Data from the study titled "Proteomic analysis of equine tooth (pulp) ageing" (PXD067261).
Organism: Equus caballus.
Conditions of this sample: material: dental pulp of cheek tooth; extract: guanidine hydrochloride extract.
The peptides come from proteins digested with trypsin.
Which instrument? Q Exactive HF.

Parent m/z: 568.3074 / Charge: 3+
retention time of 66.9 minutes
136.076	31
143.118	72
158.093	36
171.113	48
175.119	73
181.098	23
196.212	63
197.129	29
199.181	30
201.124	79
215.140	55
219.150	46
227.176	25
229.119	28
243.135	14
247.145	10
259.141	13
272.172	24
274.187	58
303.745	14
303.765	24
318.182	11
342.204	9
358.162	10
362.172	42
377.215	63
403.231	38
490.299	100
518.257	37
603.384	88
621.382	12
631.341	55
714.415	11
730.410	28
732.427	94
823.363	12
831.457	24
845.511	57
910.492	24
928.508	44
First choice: GTGTNENALIEILTTR
P(correct): 0.90
Error: +6.2 ppm
Cleavages seen: 6 of 15
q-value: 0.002
Measured neutral mass: 1701.900 Da
Order not shown by the fragments: G1-L9
Ions assigned: 158.093 y1-NH3, 175.119 y1, 259.141 y2-NH3, 377.215 y3, 490.299 y4, 603.384 y5, 714.415 y6-H2O, 732.427 y6, 845.511 y7
Another precursor seems to contribute: AVFVDLEPTVIDEVR, 3+, precursor 567.98. Ions: 171.113 b2, 274.187 y2, 318.182 b3, 403.231 y3, 518.257 y4, 631.341 y5, 730.410 y6, 831.457 y7, 928.508 y8